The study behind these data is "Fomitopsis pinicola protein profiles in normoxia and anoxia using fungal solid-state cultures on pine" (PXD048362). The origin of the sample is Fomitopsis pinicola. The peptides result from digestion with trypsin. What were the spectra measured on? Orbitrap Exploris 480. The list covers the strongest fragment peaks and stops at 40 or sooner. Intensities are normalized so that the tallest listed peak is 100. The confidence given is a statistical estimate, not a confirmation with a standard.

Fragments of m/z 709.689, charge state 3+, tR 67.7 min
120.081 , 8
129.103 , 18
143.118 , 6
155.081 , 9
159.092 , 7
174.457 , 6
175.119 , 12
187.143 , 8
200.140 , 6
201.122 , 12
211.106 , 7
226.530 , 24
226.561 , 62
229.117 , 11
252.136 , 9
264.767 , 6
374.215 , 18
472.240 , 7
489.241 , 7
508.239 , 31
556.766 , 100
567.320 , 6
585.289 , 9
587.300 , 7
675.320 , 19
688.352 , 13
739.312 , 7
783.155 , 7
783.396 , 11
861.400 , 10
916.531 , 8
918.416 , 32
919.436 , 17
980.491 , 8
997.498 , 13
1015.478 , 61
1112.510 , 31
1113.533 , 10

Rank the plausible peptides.
EVVKEESLTPPGWWDQAR, high

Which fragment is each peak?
{"556.766": "y9^2", "1015.478": "y8", "918.416": "y7", "508.239": "y8^2", "675.320": "y5", "374.215": "y3", "201.122": "a2", "175.119": "y1", "783.396": "b7-H2O", "229.117": "b2", "861.400": "y6", "155.081": "PG internal", "489.241": "y4", "159.092": "immonium W", "211.106": "b2-H2O", "567.320": "b5-H2O"}

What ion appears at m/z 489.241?
That's y4 at m/z 489.241, in other words the last 4 residues (DQAR), charge 1+.